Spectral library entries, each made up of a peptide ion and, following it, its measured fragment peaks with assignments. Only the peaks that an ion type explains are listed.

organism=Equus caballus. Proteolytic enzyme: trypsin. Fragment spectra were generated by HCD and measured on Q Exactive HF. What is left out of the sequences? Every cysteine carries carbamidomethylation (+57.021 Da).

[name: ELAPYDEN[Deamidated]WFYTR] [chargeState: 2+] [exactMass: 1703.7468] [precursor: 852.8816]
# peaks
120.081=33 F immonium
136.076=39 Y immonium
158.092=32 y1-NH3
159.092=24 W immonium
175.119=69 y1
215.139=89 a2
225.123=21 b2-H2O
243.133=66 b2
276.166=15 y2
439.229=30 y3
586.297=32 y4
696.306=52 y10^2
772.376=17 y5
887.420=32 y6
1016.462=43 y7
1131.491=83 y8
1294.553=63 y9
1391.606=100 y10
1462.645=15 y11
Reliability: good, 90%